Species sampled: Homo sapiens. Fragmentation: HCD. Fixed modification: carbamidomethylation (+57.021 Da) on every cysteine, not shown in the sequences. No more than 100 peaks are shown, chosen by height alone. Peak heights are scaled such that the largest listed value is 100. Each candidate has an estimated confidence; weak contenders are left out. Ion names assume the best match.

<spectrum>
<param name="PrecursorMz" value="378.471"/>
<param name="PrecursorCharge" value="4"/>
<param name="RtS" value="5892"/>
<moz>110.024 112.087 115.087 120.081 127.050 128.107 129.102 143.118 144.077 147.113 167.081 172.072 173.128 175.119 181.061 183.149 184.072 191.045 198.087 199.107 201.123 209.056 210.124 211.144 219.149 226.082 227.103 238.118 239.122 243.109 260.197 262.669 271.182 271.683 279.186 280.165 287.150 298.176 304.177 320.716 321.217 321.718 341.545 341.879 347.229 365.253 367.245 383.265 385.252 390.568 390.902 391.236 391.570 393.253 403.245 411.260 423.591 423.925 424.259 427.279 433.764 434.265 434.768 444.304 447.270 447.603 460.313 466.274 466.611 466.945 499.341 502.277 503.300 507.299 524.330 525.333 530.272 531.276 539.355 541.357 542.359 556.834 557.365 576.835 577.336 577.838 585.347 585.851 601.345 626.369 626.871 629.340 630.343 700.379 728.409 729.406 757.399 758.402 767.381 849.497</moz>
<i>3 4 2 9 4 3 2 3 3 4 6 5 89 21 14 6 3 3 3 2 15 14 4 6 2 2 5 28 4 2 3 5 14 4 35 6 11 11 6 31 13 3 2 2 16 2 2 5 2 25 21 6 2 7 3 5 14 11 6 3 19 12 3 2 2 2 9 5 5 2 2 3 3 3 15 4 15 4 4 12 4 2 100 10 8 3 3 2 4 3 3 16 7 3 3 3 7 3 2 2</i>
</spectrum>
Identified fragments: y1 (175.12); y3 (444.30); y4 (541.36); y4++ (271.18); y5++ (320.72); y7++ (433.76); y8+++ (341.55); y9++ (585.35); y9+++ (390.57); y10+++ (423.59); y11+++ (447.27); y12+++ (466.27); b2 (172.07); b3 (243.11); y3-NH3 (427.28); y4-NH3 (524.33); y4-NH3++ (262.67); y7-NH3 (849.50); y8-NH3++ (503.30); y9-NH3++ (576.84); y10-NH3++ (626.37); b3-NH3 (226.08); a2 (144.08); int PLR (367.25); int VFR (403.25); int FRPE (530.27); R-NH3 immonium (112.09); F immonium (120.08); y4++ iso1 (271.68); y5++ iso1 (321.22); y5++ iso2 (321.72); y8+++ iso1 (341.88); y9+++ iso1 (390.90); y9+++ iso2 (391.24); y9+++ iso3 (391.57); y10+++ iso1 (423.93); y10+++ iso2 (424.26); y7++ iso1 (434.27); y7++ iso2 (434.77); y11+++ iso1 (447.60); y12+++ iso1 (466.61); y12+++ iso2 (466.95); y4-NH3 iso1 (525.33); int FRPE iso1 (531.28); y4 iso1 (542.36); y9-NH3++ iso1 (577.34); y9-NH3++ iso2 (577.84); y9++ iso1 (585.85); y10-NH3++ iso1 (626.87)
Call: NGAVFRPEVPLRR (very strong)
Modified residues: none; Theoretical neutral mass: 1509.8528 Da; Taxon: Homo sapiens; Order taken from the database: P7-E8, L11-R12